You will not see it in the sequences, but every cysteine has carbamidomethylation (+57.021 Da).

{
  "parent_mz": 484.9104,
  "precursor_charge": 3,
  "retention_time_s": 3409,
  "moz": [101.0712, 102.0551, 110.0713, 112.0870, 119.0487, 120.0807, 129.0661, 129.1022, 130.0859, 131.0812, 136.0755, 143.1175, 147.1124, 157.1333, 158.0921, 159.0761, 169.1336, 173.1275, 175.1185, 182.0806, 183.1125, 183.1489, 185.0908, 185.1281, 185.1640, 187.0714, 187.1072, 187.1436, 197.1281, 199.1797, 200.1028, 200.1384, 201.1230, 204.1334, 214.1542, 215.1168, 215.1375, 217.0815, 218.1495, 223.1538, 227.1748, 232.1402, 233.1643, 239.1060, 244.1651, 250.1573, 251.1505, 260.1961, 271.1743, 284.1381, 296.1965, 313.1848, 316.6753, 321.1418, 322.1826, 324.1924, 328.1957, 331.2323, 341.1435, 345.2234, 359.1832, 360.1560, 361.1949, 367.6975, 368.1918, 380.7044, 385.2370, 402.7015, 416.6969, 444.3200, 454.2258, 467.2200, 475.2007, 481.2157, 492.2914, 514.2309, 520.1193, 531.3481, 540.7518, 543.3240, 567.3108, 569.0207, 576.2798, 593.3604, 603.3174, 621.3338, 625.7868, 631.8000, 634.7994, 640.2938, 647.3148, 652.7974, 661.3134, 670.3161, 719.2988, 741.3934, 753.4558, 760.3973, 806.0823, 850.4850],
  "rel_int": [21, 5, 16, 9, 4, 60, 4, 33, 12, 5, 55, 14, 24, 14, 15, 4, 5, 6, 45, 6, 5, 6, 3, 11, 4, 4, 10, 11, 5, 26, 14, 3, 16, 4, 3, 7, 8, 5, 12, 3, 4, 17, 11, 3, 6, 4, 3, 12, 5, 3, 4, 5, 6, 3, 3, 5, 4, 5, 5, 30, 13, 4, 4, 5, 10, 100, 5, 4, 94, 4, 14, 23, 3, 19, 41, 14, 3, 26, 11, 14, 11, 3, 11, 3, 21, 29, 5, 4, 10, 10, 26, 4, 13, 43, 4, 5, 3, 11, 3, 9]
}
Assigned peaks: y1 +R (175.1185), y2 +G (232.1402), y3 +L (345.2234), y4 +F (492.2914), y5 +E (621.3338), y9++ (514.2309), y11++ +QI (634.7994), y12++ +A (670.3161), b2 +IA (185.1281), b3 +Q (313.1848), y1-NH3 (158.0921), y3-NH3 (328.1957), y5-H2O (603.3174), y12-H2O++ (661.3134), a2 (157.1333), immonium Q (101.0712), immonium E (102.0551), immonium R-NH3 (112.0870), immonium F (120.0807)
Rank 1: IAQIPVGDEFLGR plus a calcium ion in place of two protons (+37.947 Da), site not determined
Conf.: 0.90
Source protein: ATP synthase subunit alpha, chloroplastic (atpA, A0T0F1)

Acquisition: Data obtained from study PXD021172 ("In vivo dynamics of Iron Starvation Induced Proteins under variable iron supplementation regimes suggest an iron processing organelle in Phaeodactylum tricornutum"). Sample origin: Phaeodactylum tricornutum. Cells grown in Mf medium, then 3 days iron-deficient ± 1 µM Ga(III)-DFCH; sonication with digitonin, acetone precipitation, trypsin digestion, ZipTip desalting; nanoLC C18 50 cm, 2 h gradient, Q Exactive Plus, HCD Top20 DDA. Proteolysis: trypsin. Mass spectrometer: Q Exactive Plus.